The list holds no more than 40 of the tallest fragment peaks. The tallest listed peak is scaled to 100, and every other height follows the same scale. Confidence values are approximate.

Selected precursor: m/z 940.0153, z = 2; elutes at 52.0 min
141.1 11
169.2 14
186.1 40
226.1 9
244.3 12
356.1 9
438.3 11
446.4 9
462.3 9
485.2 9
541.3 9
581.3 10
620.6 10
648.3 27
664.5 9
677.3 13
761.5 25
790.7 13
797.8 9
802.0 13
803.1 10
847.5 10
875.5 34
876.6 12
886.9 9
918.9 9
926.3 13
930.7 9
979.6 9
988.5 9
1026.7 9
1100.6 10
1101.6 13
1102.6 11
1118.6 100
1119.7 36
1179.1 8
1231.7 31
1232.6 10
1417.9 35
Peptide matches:
1. LYK(+57.02)WIPQNDLLGHPK | medium
2. LYK(+57.02)WLPQNDLLGHPK | very low
The sequence fits with Ile and with Leu.
Precursor neutral mass: 1878.016 Da
What each peak is (best match):
141.1 11 unassigned
169.2 14 unassigned
186.1 40 unassigned
226.1 9 y2-H2O
244.3 12 y2
356.1 9 unassigned
438.3 11 y4
446.4 9 unassigned
462.3 9 b3
485.2 9 unassigned
541.3 9 unassigned
581.3 10 unassigned
620.6 10 unassigned
648.3 27 b4
664.5 9 y6
677.3 13 unassigned
761.5 25 b5
790.7 13 unassigned
797.8 9 unassigned
802.0 13 y13++
803.1 10 unassigned
847.5 10 unassigned
875.5 34 y8-H2O
876.6 12 y8-H2O 13C
886.9 9 unassigned
918.9 9 unassigned
926.3 13 unassigned
930.7 9 unassigned
979.6 9 unassigned
988.5 9 unassigned
1026.7 9 unassigned
1100.6 10 b8
1101.6 13 y10-NH3
1102.6 11 y10-NH3 13C
1118.6 100 y10
1119.7 36 y10 13C
1179.1 8 unassigned
1231.7 31 y11
1232.6 10 y11 13C
1417.9 35 y12

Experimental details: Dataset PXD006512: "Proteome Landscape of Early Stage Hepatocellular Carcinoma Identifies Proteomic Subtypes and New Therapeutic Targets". Taxon: Homo sapiens. Proteomic profiling of tumor and paired non-tumor liver tissues from patients with early-stage hepatocellular carcinoma, used to define proteomic subtypes with different clinical outcomes and candidate therapeutic targets. Each sample was pre-fractionated and analysed label-free. For digestion, trypsin was used. Measured on Orbitrap Fusion (HCD). MS2 resolution: low (0.5 m/z tolerance).